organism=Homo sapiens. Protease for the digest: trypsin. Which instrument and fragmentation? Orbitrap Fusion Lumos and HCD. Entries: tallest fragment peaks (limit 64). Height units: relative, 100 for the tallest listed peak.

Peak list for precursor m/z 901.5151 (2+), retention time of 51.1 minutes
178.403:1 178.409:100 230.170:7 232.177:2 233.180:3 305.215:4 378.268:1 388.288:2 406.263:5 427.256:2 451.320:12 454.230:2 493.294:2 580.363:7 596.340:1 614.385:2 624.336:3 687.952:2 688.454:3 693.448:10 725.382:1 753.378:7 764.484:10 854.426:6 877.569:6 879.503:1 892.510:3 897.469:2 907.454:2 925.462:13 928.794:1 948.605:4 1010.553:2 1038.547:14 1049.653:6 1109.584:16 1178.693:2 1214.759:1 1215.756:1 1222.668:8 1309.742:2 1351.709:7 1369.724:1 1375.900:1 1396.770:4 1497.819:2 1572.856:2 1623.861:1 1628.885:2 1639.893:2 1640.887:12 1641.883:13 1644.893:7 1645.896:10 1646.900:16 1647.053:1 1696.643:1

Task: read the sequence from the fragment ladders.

Charge 2+ and m/z 901.5151 put the neutral mass of the precursor at 1801.016 Da.

Stepping through the y ions from the C-terminus, beginning from water plus a proton (19.018):
y1 451.320: +432.302 = K(+304.21)
y2 580.363: +129.043 = E
y3 693.448: +113.085 = L/I
y4 764.484: +71.036 = A
y5 877.569: +113.085 = L/I
y6 948.605: +71.036 = A
y7 1049.653: +101.048 = T
y8 1178.693: +129.040 = E
y9 1309.742: +131.049 = M
y10 1396.770: +87.028 = S
From the last y ion to the intact peptide (MH+): 405.25 = T with the terminal +304.21

b series read N-terminus first; origin at a proton (1.007):
b1 406.263: +405.256 = T with the terminal +304.21
b2 493.294: +87.031 = S
b3 624.336: +131.042 = M
b4 753.378: +129.042 = E
b5 854.426: +101.048 = T
b6 925.462: +71.036 = A
b7 1038.547: +113.085 = L/I
b8 1109.584: +71.037 = A
b9 1222.668: +113.084 = L/I
b10 1351.709: +129.041 = E
Last b ion to MH+ minus water: 432.30 = K(+304.21)

matched_peptide = (tmtpro)-TSMETALALEK(tmtpro); calculated_mass = 1801.015 Da. Note that the steps do not separate L from I.

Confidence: very strong, 99%
Annotated peaks: 305.215 tag ion | 378.268 a1 | 406.263 b1 | 427.256 LALE internal | 451.320 y1 | 493.294 b2 | 580.363 y2 | 596.340 a3 | 624.336 b3 | 693.448 y3 | 725.382 a4 | 753.378 b4 | 764.484 y4 | 854.426 b5 | 877.569 y5 | 892.510 prec-H2O 2+ | 897.469 a6 | 907.454 b6-H2O | 925.462 b6 | 948.605 y6 | 1010.553 a7 | 1038.547 b7 | 1049.653 y7 | 1109.584 b8 | 1178.693 y8 | 1222.668 b9 | 1309.742 y9 | 1351.709 b10 | 1396.770 y10